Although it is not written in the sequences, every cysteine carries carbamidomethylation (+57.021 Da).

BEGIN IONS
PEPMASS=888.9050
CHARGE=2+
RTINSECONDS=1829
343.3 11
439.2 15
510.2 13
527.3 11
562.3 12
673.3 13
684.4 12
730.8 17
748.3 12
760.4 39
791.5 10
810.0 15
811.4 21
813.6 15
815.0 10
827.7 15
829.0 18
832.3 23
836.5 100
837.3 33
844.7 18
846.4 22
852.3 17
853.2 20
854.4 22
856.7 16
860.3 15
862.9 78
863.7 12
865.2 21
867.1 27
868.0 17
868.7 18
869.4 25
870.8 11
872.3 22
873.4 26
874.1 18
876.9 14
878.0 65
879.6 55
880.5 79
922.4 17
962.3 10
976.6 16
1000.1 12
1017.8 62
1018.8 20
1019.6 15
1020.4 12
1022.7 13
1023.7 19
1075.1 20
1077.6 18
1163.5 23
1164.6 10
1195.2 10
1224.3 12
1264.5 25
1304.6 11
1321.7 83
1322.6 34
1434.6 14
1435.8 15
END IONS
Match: NGGNLGTSGCVSFMFTK
How sure: 0.99
Lower-ranked matches: none found
Modified residues: only the fixed ones; Formula: C75H117N21O25S2; Monoisotopic mass: 1775.7971 Da; Error: -0.9 ppm; Share of listed intensity explained: 27%; Bond coverage: 7 of 16; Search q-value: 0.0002; Observed mass: 1775.795 Da; Stretches of unproven order: N1-N4, S8-G9, C10-V11, F13-K17
Assignments:
343.3: b4
439.2: b5-NH3
510.2: y8++
673.3: y5
684.4: b8-NH3
760.4: y6
879.6: precursor-H2O++
1019.6: y8
1020.4: y8 isotope
1163.5: y10
1164.6: y10 isotope
1264.5: y11
1304.6: y12-NH3
1321.7: y12
1322.6: y12 isotope
1434.6: y13
1435.8: y13 isotope

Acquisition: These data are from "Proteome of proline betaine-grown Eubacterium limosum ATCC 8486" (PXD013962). Taxon: Eubacterium limosum. Experimental condition: strain: ATCC 8486; material: cells; medium: defined medium with 50 mM proline betaine; treatment: growth substrate proline betaine. The protein sample was treated with trypsin for digestion. Acquisition was done on Orbitrap Fusion. Low-resolution MS/MS; allow 0.5 m/z on fragment masses.